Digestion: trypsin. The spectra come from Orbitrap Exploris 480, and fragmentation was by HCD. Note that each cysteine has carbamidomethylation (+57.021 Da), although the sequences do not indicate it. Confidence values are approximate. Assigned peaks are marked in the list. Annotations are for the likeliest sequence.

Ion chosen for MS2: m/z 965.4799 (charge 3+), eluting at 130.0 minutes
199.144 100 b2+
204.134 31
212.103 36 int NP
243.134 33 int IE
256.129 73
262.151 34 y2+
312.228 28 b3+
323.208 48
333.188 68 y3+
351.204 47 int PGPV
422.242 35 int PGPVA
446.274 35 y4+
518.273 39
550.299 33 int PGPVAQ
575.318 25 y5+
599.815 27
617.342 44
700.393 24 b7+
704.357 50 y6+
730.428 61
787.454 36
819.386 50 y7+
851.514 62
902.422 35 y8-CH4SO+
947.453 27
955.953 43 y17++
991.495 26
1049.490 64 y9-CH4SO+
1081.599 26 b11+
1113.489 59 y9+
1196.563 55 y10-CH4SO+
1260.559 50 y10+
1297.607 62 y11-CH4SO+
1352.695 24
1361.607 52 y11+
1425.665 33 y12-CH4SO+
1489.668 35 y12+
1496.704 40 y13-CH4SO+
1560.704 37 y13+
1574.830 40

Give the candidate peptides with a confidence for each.
VVIETTGVANPGPVAQTFFM[+15.9949]DEEIASR
Confidence: 99%
Could also be: -

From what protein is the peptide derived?
Cobalamin synthesis protein, P47K (Putative GTPase) (yjiA, Q1LS63), residues 96 to 122.